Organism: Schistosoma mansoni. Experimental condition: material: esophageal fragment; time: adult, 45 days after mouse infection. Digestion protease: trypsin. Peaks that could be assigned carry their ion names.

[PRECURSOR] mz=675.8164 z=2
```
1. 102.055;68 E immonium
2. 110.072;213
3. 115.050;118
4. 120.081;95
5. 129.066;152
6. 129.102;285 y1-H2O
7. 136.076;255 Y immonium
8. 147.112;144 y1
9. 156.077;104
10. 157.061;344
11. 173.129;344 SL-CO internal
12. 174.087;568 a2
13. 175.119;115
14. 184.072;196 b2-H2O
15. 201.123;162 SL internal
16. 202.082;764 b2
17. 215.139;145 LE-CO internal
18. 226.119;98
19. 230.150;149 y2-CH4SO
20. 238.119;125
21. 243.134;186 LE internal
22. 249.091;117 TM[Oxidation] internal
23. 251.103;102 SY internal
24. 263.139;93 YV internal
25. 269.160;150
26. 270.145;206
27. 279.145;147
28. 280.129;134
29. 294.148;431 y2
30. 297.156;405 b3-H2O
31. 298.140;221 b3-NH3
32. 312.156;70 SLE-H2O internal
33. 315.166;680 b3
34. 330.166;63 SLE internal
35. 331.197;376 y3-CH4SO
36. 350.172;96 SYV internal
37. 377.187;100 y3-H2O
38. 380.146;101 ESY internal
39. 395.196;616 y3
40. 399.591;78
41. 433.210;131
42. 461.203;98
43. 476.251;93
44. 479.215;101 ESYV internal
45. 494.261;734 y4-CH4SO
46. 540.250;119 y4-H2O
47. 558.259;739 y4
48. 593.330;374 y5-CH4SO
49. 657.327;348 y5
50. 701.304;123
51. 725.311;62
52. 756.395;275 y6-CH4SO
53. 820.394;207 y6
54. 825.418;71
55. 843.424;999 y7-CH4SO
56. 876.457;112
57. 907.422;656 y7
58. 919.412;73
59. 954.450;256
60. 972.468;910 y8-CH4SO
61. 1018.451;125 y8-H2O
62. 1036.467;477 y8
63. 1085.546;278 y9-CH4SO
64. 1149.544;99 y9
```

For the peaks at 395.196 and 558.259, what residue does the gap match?
The peaks are 163.063 apart, matching tyrosine (Y) with residue mass 163.063.

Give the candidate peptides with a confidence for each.
NSLESYVYTM[Oxidation]K
Reliability: secure